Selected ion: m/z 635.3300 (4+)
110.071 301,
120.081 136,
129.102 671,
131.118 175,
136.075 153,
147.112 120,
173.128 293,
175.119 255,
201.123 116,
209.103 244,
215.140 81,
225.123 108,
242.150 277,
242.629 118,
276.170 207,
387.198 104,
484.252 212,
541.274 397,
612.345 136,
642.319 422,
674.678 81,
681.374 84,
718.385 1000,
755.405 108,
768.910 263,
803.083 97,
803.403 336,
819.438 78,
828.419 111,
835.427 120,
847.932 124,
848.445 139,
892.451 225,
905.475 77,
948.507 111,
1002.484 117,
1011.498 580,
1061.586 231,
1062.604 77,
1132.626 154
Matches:
#1 IQFKPDDGTTPDRIAQITGPPDR (confidence 99%)
Calculated monoisotopic mass: 2537.2874 Da; Backbone bonds with an ion: 13 of 22; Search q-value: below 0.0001; Protein: Far upstream element-binding protein 1 (Fubp1, Q91WJ8); Position in protein: 305-327; Taxon: Mus musculus; Order not shown by the fragments: I1-Q2, F3-K4, P5-G8, P11-D12, R13-A15, P21-D22
Labelled peaks: 718.385 y13²⁺, 1011.498 y19²⁺, 642.319 y6, 541.274 y5, 242.150 b2, 768.910 y14²⁺, 175.119 y1, 892.451 b16²⁺, 484.252 y4, 276.170 int(FK), 612.345 y11²⁺, 120.081 immonium F, 242.629 y4²⁺, 1002.484 b9, 828.419 b15²⁺, 755.405 y7, 225.123 b2-NH3, 387.198 y3, 215.140 int(IT), 819.438 y15²⁺

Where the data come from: Species listed for the study: Homo sapiens and Mus musculus. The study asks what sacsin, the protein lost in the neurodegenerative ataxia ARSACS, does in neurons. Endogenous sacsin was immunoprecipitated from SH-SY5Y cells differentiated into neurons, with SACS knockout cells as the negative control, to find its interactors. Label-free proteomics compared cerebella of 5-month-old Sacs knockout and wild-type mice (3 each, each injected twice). Sample details: strain: C57BL/6; material: cerebellum; genotype: Sacs knockout; extract: whole tissue lysate (8 M urea); method: Orbitrap Exploris 480. Digestion enzyme: trypsin. Frag. method: HCD.